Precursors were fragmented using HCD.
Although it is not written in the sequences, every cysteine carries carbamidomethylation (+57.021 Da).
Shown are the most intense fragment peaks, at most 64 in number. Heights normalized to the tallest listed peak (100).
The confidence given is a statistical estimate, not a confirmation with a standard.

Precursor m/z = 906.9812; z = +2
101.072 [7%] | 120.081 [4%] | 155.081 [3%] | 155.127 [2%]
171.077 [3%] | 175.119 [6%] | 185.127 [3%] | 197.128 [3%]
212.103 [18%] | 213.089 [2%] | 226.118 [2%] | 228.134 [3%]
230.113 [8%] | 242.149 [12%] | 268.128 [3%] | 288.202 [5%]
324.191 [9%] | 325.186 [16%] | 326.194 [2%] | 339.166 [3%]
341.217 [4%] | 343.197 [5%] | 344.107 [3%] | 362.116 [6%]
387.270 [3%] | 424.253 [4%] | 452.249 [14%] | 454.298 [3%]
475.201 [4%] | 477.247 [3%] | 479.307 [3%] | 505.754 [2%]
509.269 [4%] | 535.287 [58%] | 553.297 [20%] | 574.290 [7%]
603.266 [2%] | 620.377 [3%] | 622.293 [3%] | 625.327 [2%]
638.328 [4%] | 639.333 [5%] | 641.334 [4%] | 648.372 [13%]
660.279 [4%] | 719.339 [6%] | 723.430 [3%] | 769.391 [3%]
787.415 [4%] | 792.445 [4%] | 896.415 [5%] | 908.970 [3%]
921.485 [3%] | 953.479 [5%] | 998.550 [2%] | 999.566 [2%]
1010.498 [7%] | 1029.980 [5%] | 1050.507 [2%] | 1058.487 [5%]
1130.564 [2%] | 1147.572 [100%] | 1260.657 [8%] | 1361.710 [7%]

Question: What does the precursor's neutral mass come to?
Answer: 1811.948 Da. Working: subtract the proton mass 1.00728 from the m/z, then multiply by 2.

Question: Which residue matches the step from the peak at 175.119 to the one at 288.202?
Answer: The gap comes to 113.083. The residue that fits is leucine or isoleucine (L/I), residue mass 113.084.

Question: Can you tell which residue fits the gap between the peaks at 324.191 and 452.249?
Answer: The gap equals 128.058 and corresponds to glutamine (Q), which has a residue mass of 128.059.

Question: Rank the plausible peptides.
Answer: [-17.0265]-QVLQTLPEENYQVLR - 99%

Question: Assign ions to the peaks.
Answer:
y1	175.12
QT-H2O internal	212.10
QV internal	228.13
QT internal	230.11
LQ internal	242.15
y2	288.20
b3	324.19
LQT-H2O internal	325.19
VLQ internal	341.22
LQT internal	343.20
y3	387.27
a4	424.25
b4	452.25
b5-H2O	535.29
b5	553.30
y9++	574.29
b6-H2O	648.37
y6	792.45
y7	921.49
y8	1050.51
y9	1147.57
y10	1260.66
y11	1361.71

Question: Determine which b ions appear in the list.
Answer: b3, b4 and b5.

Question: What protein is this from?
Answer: Rho GTPase-activating protein 1 (ARHGAP1, Q07960), residues 355 to 369.

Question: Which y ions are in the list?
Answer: y1, y2, y3, y6, y7, y8, y9, y10 and y11.